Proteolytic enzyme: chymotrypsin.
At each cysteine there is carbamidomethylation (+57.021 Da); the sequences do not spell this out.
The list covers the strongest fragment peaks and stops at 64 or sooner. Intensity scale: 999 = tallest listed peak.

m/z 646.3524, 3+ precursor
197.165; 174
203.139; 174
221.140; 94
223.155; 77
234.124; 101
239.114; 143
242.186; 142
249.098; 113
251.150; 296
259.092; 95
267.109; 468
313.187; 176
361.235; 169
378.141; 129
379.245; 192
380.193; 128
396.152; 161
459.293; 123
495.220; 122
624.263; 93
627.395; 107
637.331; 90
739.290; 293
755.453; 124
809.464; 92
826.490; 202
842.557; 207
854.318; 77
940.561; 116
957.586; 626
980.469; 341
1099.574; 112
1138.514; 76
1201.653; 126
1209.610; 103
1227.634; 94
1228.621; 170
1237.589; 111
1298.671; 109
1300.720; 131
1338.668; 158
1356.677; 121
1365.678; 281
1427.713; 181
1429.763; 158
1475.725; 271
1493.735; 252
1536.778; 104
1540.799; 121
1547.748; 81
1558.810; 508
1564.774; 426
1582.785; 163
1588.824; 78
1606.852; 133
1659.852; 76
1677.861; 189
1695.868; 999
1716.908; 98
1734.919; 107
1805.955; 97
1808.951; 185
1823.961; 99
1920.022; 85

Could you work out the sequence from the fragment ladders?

The precursor appears at m/z 646.3524 with charge 3+; its neutral mass is 1936.035 Da.

Start at 19.018 (water plus a proton) and follow the y series from the C-terminus:
y2 203.139: +184.121 = a mass that would fit A + L/I
y4 459.293: +256.154 = a mass that would fit K + Q
y 842.557: +383.264 = residues not identified by this step
y 957.586: +115.029 = D
y 1201.653: +244.067 = a mass that would fit D + E
y 1300.720: +99.067 = V
y 1429.763: +129.043 = E
y 1558.810: +129.047 = E
y 1695.868: +137.058 = H
y 1808.951: +113.083 = L/I
How far from the last y ion to MH+? 128.09 = K

b series, read from the N-terminus, beginning at a proton (1.007):
b2 242.186: +241.179 = a mass that would fit K + L/I
b3 379.245: +137.059 = H
b5 637.331: +258.086 = maybe E + E
b 980.469: +343.138 = residues not identified by this step
b 1606.852: +626.383 = residues not identified by this step
b 1734.919: +128.067 = Q
b 1805.955: +71.036 = A
Beyond the last b ion, up to the whole peptide (MH+, less water): 113.08 = L/I

Joining the ladders at b 1606.852 and y 459.293: 128.10 = K

Putting the steps together: KLHEEV(244.067 Da)D(383.264 Da)KQAL. This is not a full sequence. Read L as L or I.

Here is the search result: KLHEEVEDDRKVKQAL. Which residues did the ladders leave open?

244.067: ED, 244.070 by calculation
383.264: RKV, 383.264 by calculation
Total: 1936.038 Da calculated, 1936.035 Da from the precursor.

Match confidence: confident, 99%
Identified fragments: 203.139 [y2], 223.155 [LH-CO internal], 239.114 [HE-CO internal], 242.186 [b2], 249.098 [HE-H2O internal], 251.150 [LH internal], 259.092 [EE internal], 267.109 [HE internal], 313.187 [y3-H2O], 361.235 [b3-H2O], 378.141 [HEE-H2O internal], 379.245 [b3], 380.193 [LHE internal], 396.152 [HEE internal], 459.293 [y4], 495.220 [HEEV internal], 637.331 [b5], 842.557 [y7], 940.561 [y8-NH3], 957.586 [y8], 980.469 [b8], 1201.653 [y10], 1300.720 [y11], 1429.763 [y12], 1540.799 [y13-H2O], 1558.810 [y13], 1606.852 [b13], 1677.861 [y14-H2O], 1695.868 [y14], 1716.908 [b14-H2O], 1734.919 [b14], 1805.955 [b15], 1808.951 [y15]